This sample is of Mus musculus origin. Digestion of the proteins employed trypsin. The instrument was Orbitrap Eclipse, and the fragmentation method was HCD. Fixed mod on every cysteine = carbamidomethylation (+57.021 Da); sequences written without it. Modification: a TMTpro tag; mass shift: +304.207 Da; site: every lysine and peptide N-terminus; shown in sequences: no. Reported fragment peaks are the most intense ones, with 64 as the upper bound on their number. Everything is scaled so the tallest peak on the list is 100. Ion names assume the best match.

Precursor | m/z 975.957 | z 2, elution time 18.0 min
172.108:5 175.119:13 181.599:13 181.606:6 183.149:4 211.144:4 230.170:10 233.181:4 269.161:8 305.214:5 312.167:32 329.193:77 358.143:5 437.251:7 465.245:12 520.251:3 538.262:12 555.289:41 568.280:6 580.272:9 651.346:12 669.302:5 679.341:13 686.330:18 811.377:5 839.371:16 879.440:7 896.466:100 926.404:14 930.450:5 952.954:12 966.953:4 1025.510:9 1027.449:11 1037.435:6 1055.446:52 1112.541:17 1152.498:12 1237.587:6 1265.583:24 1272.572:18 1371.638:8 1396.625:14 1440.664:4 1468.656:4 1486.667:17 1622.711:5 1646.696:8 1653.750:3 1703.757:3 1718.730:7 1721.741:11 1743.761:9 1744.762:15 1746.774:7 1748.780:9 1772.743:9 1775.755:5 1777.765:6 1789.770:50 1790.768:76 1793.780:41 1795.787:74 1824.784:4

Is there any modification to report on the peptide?
Yes, formylation on S2.

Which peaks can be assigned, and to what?
y(1) +R = 175.119 | y(3) +PG = 329.193 | y(5) +PE = 555.289 | y(6) +M = 686.330 | y(8) +PI = 896.466 | y(9) +E = 1025.510 | y(10) +S = 1112.541 | y(11) +C = 1272.572 | y(12) +V = 1371.638 | y(13) +S(fo) = 1486.667 | b(1) +C = 465.245 | b(2) +S(fo) = 580.272 | b(3) +V = 679.341 | b(4) +C = 839.371 | b(5) +S = 926.404 | b(6) +E = 1055.446 | b(7) +P = 1152.498 | b(8) +I = 1265.583 | b(9) +M = 1396.625 | b(11) +PE = 1622.711 | y(3)-NH3 = 312.167 | y(5)-NH3 = 538.262 | y(6)-NH3 = 669.302 | y(8)-NH3 = 879.440 | y(13)-H2O = 1468.656 | b(6)-H2O = 1037.435 | a(1) = 437.251 | a(3) = 651.346 | a(4) = 811.377 | a(6) = 1027.449 | a(8) = 1237.587 | parent-H2O++ = 966.953 | internal PI-CO = 183.149 | internal PI = 211.144 | internal MPE = 358.143 | internal PIMPE = 568.280 | intact tag = 305.214

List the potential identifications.
CS(fo)VCSEPIMPEPGR (probable)

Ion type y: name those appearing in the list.
y1, y3, y5, y6, y8, y9, y10, y11, y12 and y13.

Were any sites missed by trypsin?
Zero.